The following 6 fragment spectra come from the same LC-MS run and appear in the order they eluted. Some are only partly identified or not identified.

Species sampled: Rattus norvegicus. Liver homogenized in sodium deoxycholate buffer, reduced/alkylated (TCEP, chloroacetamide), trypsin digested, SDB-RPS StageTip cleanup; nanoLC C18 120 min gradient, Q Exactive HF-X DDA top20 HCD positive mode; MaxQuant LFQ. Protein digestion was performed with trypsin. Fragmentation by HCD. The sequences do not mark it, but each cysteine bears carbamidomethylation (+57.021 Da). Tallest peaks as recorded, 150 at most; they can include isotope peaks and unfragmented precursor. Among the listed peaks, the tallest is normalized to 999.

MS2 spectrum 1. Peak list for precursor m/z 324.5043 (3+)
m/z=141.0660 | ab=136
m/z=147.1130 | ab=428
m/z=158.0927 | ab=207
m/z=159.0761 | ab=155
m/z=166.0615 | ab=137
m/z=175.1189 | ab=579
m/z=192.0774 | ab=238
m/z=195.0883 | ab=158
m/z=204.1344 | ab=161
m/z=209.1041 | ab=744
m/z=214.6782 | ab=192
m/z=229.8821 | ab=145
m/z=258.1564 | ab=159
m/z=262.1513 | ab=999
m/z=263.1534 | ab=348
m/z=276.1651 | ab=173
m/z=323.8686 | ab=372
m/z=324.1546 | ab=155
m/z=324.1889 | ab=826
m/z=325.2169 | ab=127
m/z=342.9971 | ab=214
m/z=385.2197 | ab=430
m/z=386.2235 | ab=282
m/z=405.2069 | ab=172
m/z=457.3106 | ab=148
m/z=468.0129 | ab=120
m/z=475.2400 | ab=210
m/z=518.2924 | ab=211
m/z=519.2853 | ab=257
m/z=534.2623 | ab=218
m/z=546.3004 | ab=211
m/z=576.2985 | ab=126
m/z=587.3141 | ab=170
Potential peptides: no peptide assigned

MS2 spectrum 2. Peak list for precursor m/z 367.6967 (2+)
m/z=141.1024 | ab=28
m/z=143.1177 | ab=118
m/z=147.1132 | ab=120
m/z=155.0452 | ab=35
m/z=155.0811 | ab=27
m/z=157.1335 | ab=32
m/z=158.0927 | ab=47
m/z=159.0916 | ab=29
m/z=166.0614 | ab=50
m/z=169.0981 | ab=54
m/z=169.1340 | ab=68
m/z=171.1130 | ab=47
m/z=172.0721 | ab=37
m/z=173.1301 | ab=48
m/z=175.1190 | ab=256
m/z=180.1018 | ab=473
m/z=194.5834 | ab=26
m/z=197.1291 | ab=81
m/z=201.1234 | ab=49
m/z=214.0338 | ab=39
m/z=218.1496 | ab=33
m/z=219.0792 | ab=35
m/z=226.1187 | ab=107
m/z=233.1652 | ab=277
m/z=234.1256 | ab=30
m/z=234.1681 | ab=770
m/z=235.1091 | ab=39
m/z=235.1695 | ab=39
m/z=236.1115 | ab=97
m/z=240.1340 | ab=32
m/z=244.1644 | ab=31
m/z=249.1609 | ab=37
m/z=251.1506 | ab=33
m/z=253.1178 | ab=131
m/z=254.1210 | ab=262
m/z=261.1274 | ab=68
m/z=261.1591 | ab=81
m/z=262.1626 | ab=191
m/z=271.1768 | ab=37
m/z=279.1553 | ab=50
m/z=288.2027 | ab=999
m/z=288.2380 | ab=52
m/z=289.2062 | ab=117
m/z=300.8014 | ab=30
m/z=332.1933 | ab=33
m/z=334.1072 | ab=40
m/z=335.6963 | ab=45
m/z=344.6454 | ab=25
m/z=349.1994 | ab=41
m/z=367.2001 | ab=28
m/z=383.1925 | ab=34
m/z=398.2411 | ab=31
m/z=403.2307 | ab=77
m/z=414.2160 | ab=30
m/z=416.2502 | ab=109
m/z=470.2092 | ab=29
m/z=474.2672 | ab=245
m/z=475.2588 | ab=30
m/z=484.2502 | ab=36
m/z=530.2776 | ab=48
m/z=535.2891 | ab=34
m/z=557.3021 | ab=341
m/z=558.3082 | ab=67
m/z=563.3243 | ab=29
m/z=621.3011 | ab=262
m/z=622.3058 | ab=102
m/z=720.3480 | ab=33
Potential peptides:
- LM[Oxidation]VGGGGK - possible, 40%
Annotated peaks:
147.1132,y1
261.1591,y3
474.2672,y6
621.3011,y7
261.1274,b2
557.3021,y7-CH4SO
197.1291,b2-CH4SO
335.6963,prec-CH4SO^2+
558.3082,y7-CH4SO M+1
622.3058,y7 M+1

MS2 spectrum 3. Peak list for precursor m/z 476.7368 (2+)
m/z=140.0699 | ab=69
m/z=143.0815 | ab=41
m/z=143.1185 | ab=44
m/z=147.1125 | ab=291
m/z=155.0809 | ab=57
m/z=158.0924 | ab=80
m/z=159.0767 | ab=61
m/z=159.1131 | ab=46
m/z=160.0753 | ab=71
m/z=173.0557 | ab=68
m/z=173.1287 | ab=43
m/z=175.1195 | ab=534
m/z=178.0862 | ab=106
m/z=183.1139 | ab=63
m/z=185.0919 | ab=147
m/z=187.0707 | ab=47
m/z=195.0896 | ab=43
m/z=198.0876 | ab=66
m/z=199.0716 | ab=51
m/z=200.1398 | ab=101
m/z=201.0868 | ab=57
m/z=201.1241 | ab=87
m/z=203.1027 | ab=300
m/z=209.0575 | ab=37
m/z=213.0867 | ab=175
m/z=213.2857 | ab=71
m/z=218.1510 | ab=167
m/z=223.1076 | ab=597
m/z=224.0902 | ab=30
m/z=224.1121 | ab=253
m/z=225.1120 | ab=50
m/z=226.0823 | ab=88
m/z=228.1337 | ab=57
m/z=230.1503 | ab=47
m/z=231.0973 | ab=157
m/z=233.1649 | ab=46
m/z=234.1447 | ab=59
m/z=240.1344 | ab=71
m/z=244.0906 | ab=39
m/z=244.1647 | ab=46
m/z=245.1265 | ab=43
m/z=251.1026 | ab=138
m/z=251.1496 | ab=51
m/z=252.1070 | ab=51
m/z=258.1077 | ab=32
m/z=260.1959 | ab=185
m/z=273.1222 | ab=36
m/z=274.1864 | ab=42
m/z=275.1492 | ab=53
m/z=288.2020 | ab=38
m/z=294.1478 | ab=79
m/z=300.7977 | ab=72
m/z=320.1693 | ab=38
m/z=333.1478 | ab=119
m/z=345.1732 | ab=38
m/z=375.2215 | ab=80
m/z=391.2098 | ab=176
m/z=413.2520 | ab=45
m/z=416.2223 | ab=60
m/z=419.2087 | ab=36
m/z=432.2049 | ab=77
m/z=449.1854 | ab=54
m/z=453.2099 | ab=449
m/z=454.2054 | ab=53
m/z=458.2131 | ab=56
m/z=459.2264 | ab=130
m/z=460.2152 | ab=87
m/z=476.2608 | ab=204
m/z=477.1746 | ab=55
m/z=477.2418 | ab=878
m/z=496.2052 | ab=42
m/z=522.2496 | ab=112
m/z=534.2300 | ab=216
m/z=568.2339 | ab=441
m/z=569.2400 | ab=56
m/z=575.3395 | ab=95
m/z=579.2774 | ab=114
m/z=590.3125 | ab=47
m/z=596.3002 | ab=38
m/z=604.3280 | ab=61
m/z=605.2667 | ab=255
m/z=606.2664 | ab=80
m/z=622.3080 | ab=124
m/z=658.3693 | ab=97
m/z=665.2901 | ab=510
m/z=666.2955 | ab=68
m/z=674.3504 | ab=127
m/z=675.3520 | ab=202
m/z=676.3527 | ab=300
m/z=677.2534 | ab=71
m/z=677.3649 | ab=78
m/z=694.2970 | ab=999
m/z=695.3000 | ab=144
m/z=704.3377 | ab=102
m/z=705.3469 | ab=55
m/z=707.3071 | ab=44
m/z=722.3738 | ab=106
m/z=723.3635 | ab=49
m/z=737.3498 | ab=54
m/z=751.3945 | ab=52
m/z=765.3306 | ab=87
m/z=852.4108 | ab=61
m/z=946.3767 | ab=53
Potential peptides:
- TEM[Oxidation]SIDLK - likely, 65%
Annotated peaks:
147.1125,y1
260.1959,y2
375.2215,y3
575.3395,y5
722.3738,y6
231.0973,b2
213.0867,b2-H2O
203.1027,a2
Likely interfering peptide: RYAMGDAPDYDR, charge 3, m/z 477.21; its peaks: y1 175.1195, b2 320.1693, b3 391.2098, y3 453.2099, b4 522.2496, y4 568.2339, y5 665.2901, b6 694.2970, b7 765.3306

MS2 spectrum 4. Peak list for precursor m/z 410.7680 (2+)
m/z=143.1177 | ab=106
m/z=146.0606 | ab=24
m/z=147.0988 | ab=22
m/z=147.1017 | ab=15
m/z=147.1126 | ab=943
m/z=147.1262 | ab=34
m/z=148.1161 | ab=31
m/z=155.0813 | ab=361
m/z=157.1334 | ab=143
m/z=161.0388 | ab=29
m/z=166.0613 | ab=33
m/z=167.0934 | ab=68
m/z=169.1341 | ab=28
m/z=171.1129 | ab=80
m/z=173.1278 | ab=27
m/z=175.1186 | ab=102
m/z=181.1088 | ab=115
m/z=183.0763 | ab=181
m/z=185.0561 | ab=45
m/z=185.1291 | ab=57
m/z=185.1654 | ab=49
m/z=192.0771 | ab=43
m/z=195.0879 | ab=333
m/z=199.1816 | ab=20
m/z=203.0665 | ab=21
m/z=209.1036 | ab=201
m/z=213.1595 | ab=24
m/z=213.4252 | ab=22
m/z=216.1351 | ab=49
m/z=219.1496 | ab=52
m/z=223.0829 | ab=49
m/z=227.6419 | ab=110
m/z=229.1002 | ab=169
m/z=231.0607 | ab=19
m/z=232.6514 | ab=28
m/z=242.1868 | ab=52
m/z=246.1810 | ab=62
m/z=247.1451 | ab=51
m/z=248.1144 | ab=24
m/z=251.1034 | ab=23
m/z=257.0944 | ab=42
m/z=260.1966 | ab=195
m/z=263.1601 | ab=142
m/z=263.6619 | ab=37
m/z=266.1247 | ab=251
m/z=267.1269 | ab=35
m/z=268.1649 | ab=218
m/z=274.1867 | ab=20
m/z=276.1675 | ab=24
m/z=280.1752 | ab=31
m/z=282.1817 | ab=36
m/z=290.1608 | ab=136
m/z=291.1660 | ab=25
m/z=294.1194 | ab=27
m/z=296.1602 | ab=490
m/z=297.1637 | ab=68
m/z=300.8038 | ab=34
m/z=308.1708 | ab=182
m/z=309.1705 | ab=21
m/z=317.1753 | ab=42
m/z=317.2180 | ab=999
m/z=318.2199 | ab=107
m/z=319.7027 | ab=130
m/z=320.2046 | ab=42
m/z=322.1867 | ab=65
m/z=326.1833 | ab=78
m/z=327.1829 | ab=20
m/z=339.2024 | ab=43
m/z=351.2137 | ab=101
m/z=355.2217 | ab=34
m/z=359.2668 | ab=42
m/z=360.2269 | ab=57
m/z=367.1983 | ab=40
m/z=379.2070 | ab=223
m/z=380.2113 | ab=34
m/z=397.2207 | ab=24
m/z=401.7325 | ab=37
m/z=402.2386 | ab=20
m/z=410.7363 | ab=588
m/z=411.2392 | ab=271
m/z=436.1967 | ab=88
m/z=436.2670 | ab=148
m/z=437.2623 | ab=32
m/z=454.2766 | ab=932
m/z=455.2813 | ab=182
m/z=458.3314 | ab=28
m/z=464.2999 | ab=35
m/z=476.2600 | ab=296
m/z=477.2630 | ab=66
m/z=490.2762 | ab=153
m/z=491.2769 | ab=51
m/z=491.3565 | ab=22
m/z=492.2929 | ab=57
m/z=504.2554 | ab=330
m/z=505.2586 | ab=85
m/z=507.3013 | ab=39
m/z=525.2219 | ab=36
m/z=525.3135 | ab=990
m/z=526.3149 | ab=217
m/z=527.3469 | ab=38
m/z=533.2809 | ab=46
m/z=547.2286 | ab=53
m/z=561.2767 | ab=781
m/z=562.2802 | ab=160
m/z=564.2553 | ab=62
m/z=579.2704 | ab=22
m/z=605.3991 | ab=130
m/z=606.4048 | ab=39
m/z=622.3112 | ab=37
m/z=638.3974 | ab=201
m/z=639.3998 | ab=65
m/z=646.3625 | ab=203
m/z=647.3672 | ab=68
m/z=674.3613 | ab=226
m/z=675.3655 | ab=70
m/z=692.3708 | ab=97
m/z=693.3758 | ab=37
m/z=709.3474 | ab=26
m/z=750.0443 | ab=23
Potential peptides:
- SKFVLVK - possible, 50%
Annotated peaks:
147.1126,y1
246.1810,y2
359.2668,y3
458.3314,y4
605.3991,y5
216.1351,b2
148.1161,y1 M+1
606.4048,y5 M+1

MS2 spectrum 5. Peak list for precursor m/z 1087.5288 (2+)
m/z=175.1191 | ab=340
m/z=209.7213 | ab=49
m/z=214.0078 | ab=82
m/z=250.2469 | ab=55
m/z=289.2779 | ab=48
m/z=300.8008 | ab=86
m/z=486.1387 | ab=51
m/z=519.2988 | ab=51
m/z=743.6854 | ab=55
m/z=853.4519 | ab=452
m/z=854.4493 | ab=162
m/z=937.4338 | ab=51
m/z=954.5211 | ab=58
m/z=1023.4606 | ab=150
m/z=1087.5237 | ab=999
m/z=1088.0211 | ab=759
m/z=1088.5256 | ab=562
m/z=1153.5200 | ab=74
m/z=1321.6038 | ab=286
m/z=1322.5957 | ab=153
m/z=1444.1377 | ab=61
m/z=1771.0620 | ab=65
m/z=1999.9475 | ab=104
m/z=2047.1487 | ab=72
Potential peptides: unidentified

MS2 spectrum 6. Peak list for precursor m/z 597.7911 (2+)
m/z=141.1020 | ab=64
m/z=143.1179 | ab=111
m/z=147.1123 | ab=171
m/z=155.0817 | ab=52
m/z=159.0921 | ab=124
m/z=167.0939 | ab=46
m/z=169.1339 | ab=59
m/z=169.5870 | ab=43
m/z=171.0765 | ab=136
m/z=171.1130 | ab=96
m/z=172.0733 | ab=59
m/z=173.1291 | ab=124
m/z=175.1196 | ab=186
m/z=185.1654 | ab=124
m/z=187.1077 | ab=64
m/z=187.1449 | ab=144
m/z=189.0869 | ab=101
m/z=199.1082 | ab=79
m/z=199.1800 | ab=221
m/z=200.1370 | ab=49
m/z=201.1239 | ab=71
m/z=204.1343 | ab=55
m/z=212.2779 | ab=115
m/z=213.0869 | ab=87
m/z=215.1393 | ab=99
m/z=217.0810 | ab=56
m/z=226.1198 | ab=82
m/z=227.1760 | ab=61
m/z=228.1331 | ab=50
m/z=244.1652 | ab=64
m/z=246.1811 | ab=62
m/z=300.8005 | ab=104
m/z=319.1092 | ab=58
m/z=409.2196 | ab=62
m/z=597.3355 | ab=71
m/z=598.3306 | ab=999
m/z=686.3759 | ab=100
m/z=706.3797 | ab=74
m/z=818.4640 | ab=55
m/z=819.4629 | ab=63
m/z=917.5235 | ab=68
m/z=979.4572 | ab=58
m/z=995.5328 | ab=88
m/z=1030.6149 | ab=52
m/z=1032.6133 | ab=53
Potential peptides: unassigned